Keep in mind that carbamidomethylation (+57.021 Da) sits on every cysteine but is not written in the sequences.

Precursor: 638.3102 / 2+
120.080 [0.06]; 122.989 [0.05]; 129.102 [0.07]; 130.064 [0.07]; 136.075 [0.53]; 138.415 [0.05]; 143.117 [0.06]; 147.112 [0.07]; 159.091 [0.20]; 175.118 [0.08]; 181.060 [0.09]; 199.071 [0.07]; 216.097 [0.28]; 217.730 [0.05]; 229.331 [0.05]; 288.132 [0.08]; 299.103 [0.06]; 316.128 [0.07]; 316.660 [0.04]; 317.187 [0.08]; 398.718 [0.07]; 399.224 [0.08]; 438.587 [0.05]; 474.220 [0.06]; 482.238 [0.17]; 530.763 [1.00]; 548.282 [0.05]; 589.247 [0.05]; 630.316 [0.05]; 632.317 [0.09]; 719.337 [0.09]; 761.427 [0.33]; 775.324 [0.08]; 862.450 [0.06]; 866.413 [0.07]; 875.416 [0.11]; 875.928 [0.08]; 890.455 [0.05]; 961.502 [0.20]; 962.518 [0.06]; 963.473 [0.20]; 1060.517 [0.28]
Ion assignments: 175.118 = y1 +R; 632.317 = y5; 316.660 = y5++; 719.337 = y6 +S; 866.413 = y7 +F; 963.473 = y8 +P; 482.238 = y8++; 1060.517 = y9 +P; 530.763 = y9++; 216.097 = b2 +SQ; 199.071 = b2-NH3; 120.080 = F immonium
Candidates, best first:
#1 SQPPFSPCLSR [99%]
Modified residues: only the fixed ones; Matched intensity: 45%; Protein: Domain of unknown function DB domain-containing protein (CELE_Y65B4BM.3, H1ZUX7); Residues: 144-154; Taxon: Caenorhabditis elegans; Measured neutral mass: 1274.606 Da; Order not shown by the fragments: S1-Q2, P7-S10

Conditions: In terms of species, the sample is from Caenorhabditis elegans. Conditions of this sample: material: embryos; treatment: heat stress (26 °C); extract: GFP-Trap immunoprecipitation. Digested with trypsin. Mass spectrometer: Orbitrap Exploris 480. Fragmentation method: HCD.